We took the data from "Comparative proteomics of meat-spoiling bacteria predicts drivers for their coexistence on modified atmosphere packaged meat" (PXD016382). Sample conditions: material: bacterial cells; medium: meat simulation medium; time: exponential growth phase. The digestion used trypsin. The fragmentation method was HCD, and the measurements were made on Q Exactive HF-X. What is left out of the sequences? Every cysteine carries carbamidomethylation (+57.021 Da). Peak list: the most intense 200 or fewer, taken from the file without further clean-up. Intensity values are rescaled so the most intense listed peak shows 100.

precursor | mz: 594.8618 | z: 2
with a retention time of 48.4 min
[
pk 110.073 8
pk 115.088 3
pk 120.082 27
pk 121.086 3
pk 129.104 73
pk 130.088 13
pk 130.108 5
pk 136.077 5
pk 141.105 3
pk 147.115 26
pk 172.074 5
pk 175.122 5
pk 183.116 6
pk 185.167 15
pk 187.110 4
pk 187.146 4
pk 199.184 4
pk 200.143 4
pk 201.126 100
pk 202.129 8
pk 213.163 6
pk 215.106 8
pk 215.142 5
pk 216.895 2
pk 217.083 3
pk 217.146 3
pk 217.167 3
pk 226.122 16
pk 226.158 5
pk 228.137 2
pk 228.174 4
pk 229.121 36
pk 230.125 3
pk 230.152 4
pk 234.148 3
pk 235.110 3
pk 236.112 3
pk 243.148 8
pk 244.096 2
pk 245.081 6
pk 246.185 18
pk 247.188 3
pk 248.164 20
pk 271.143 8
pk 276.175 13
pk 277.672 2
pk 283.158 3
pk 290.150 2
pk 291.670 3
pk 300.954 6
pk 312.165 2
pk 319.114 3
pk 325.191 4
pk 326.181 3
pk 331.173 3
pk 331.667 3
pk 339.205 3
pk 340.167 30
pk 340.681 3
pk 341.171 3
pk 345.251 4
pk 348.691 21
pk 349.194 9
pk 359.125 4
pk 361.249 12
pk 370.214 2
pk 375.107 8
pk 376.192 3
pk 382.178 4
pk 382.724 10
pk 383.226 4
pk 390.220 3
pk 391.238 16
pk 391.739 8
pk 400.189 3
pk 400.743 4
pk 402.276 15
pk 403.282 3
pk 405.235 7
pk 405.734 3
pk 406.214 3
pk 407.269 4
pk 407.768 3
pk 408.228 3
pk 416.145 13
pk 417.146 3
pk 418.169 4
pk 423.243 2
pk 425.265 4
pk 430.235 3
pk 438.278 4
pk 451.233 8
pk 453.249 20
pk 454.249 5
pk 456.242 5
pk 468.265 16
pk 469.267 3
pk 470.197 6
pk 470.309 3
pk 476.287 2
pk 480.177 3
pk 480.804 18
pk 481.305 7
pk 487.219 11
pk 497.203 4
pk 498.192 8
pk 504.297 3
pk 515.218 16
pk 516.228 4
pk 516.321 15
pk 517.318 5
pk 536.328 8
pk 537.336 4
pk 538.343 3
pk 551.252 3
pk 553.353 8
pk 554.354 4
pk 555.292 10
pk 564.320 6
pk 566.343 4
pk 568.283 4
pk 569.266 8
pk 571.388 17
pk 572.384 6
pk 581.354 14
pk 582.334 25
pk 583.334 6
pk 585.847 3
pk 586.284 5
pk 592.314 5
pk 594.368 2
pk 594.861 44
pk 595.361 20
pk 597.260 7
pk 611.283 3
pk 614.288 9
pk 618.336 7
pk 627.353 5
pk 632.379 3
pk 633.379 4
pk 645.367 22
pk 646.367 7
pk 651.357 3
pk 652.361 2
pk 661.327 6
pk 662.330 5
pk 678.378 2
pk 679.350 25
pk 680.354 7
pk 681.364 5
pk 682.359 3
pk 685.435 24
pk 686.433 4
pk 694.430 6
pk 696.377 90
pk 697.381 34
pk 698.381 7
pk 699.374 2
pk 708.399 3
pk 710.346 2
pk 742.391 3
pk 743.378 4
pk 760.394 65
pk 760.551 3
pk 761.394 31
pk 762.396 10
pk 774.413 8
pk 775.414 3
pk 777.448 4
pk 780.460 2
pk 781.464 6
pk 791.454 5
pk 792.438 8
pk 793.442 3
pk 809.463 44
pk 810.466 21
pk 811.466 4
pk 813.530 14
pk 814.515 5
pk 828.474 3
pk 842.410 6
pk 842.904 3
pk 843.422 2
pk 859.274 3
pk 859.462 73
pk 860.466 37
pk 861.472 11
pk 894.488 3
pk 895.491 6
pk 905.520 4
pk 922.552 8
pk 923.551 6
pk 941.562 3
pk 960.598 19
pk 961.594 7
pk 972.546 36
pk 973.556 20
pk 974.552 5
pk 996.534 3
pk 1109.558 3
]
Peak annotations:
147.115 y1 +K
248.164 y2 +T
361.249 y3 +L
571.388 y5 +PI
685.435 y6 +N
813.530 y7 +K
407.269 y7++
960.598 y8 +F
480.804 y8++
229.121 b2 +DI
376.192 b3 +F
618.336 b5 +KN
828.474 b7 +PI
941.562 b8 +L
129.104 y1-H2O
130.088 y1-NH3
230.152 y2-H2O
201.126 a2
594.861 precursor++
325.191 int. NPI
390.220 int. FKN
438.278 int. NPIL
120.082 immonium F
121.086 immonium F isotope
130.108 y1-H2O isotope
202.129 a2 isotope
230.125 b2 isotope
407.768 y7++ isotope
481.305 y8++ isotope
595.361 precursor++ isotope
686.433 y6 isotope
961.594 y8 isotope
Rank 1: DIFKNPILTK (prob. 0.99)
Modifications: none
Elemental formula: C56H93N13O15
Intensity explained: 28%
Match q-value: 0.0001
Observed mass: 1187.709 Da
Probably co-isolated: DLKPQNILVDENGVVK, 3+, precursor 594.34. Ions: y2 246.185, y3 345.251, y4 402.276, y5 516.321, b5 582.334, y6 645.367, b6 696.377, y7 760.394, b7 809.463, y8 859.462, b8 922.552, y9 972.546